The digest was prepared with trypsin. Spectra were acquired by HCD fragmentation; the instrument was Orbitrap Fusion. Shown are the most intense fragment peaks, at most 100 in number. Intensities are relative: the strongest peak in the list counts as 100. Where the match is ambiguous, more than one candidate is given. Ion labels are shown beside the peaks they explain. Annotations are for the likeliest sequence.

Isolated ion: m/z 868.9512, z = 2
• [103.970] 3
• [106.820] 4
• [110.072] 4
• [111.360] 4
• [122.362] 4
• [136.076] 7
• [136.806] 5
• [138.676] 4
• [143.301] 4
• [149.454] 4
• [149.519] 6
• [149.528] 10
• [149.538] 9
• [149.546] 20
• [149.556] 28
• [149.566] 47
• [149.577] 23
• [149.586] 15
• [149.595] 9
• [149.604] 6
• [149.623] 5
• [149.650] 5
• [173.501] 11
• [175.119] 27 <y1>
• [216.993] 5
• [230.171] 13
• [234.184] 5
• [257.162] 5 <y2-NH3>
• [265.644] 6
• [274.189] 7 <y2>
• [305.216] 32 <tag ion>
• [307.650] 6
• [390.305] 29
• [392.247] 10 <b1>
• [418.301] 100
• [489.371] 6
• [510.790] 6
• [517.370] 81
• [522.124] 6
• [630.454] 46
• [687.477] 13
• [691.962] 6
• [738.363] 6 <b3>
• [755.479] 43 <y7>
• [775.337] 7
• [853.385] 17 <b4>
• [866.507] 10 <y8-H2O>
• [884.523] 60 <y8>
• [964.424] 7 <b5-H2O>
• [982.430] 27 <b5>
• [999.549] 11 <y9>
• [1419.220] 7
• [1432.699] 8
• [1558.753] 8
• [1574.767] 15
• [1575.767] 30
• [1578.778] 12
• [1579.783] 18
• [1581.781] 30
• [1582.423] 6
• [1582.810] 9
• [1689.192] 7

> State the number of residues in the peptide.
A total of 12 residues.

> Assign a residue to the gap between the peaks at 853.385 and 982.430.
Gap 129.045: glutamate (E), residue mass 129.043.

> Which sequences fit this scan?
1. [+304.2071]-SC[+57.0215]WDEPLSIAVR | 99%

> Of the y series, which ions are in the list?
y1, y2, y7, y8 and y9.

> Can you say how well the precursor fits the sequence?
A theoretical m/z of 868.9517 puts the error at -0.5 ppm.